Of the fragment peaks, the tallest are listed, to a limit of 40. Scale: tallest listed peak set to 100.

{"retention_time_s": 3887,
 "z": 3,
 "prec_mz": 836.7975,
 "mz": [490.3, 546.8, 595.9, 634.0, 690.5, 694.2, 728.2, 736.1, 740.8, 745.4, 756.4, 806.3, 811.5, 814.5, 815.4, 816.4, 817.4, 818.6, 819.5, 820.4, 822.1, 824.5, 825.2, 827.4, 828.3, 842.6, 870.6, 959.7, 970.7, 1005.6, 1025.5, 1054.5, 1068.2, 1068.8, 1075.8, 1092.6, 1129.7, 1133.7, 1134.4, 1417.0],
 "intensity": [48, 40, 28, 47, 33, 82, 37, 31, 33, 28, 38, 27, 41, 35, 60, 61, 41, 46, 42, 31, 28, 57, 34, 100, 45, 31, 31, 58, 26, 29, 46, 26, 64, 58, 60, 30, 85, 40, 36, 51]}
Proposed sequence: ISRADSPVEVLVIPTNEDLTIAR (0.90)
PTMs: none
Formula: C109H186N30O37
Calculated monoisotopic mass: 2507.3595 Da
Share of listed intensity explained: 19%
Backbone bonds with an ion: 5 of 22
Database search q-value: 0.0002
Protein: Acetate kinase (ackA, A0A1E7YQ27)
Position in protein: 361-383
Explained peaks: y10 = 1129.7; y13++ = 728.2; b10 = 1054.5; b12++ = 634.0; b13++ = 690.5; b19++ = 1025.5; b20++ = 1075.8

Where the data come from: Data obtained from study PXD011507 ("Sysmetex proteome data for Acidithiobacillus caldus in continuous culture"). The sample was obtained from Acidithiobacillus caldus. Acetone-precipitated proteins dissolved in urea/thiourea, reduced with DTT, alkylated with iodoacetamide, digested with LysC then trypsin, desalted on STAGE tips; nano-LC with a 180 min gradient, Orbitrap MS/MS, positive mode, data-dependent acquisition. Recorded for this sample: strain: DSM 8584; genome: GCF_000175575.2; setting: axenic continuous culture, 38 °C; medium: Mackintosh basal salt medium with 5 mM potassium tetrathionate, pH 2.0. The proteins underwent trypsin digestion. Fragmentation by CID; spectra measured on LTQ Orbitrap Elite. Fragment tolerance: 0.5 m/z.